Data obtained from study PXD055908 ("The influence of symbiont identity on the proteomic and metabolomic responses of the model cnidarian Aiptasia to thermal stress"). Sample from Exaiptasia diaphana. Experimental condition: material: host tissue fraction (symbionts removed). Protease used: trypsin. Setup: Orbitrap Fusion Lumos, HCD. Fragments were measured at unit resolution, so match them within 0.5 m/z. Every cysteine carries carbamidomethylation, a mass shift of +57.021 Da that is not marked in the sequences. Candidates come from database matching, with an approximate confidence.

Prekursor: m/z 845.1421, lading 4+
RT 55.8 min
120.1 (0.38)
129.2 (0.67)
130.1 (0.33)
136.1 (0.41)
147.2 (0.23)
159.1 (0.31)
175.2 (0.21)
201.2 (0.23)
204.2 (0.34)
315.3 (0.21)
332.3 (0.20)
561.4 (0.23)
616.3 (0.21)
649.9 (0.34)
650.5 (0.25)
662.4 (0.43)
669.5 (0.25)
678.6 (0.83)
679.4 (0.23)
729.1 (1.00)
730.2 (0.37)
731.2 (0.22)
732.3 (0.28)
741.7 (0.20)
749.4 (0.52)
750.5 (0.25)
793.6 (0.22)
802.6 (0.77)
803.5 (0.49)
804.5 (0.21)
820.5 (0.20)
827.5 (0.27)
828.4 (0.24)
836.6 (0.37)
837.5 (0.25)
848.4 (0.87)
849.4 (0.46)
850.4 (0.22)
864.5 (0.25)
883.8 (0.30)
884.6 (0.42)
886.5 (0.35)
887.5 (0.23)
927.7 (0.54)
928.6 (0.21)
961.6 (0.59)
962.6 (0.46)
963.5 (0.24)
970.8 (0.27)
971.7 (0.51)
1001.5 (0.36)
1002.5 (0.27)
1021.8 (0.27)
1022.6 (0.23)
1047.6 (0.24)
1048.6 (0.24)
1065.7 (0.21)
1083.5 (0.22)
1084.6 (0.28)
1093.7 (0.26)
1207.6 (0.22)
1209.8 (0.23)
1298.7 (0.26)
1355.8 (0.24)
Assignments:
| m/z | ion |
|---|---|
| 147.2 | y1 |
| 204.2 | y2 |
| 332.3 | y3 |
| 561.4 | y6 |
| 662.4 | y7 |
| 749.4 | y8 |
| 886.5 | y9 |
| 1001.5 | y10 |
| 1298.7 | y13 |
| 649.9 | y13^2 |
| 1355.8 | y14 |
| 678.6 | y14^2 |
| 802.6 | y16^2 |
| 883.8 | y17^2 |
| 927.7 | y18^2 |
| 970.8 | y19^2 |
| 1021.8 | y20^2 |
| 1093.7 | y22^2 |
| 848.4 | b7 |
| 1048.6 | b9 |
| 315.3 | y3-17 |
| 793.6 | y16-18^2 |
| 1084.6 | y22-18^2 |
| 820.5 | a7 |
| 129.2 | a2 or y1-18 |
| 961.6 | b18^2 or b8 |
| 120.1 | Imm-F |
| 136.1 | Imm-Y |
| 159.1 | Imm-W |
| 750.5 | y8 isotope |
| 849.4 | b7 isotope |
| 887.5 | y9 isotope |
| 1002.5 | y10 isotope |
Call: VGDKFDWISGSGSTSSYFTGPSIDHSTGTAQGK
Match probability: 99%
Close rivals: none
PTMs: none; Elemental formula: C147H217N39O53; Cleavages seen: 18 of 32; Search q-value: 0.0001; Protein: MAM and LDL-receptor class A domain-containing protein 1-like (A0A913XHN7); Location: 643-675; Species: Exaiptasia diaphana; Measured neutral mass: 3376.539 Da; Residues the ladder does not order: V1-W7, I8-S9, G10-S11, G12-S13, F18-T19, P21-I23, G28-A30